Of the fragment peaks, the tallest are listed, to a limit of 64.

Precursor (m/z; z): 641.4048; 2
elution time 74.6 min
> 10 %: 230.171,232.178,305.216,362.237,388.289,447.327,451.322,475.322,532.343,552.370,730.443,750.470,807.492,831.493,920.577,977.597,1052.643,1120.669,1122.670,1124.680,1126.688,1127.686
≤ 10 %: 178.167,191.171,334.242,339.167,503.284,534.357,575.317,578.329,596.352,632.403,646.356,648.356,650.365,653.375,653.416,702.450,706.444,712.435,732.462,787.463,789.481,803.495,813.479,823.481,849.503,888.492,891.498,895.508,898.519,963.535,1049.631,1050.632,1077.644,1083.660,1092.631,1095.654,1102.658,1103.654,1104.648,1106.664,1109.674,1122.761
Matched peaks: 451.322 [y1], 552.370 [y2], 653.416 [y3], 750.470 [y4], 807.492 [y5], 920.577 [y6], 362.237 [b1], 475.322 [b2], 532.343 [b3], 730.443 [b5], 831.493 [b6], 534.357 [y2-H2O], 732.462 [y4-H2O], 789.481 [y5-H2O], 712.435 [b5-H2O], 813.479 [b6-H2O], 334.242 [a1], 447.327 [a2], 702.450 [a5], 803.495 [a6], 632.403 [prec-H2O++], 305.216 [whole tag]
Putative IDs:
  (+304.21)-GIGPTTK(+304.21) - 99%
Formula: C45[13C]14H102N10[15N]4O16 | Mass error: +0.1 ppm | Cleavages seen: 6 of 6 | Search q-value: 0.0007 | Protein match: Tenascin-R (Tnr, Q8BYI9) | Position in protein: 644-650 | Organism: Mus musculus | Order taken from the database: none

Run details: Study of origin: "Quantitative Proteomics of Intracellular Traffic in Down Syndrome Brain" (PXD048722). Origin (species): Mus musculus. The study asks whether chronic fluoxetine treatment in young adulthood changes the synaptic proteome of the cerebral cortex in the Ts65Dn Down syndrome mouse model compared with euploid littermates. Male trisomic and euploid mice received fluoxetine or water from 28 to 88 days of age (4 per group), and synaptic fractions were compared by multiplexed quantitative proteomics. Sample details: strain: Ts65Dn x B6C3F1 offspring; material: cerebral cortex synaptic fraction; extract: Triton-insoluble synaptic fraction. Digestion: trypsin. Acquisition instrument: Orbitrap Fusion.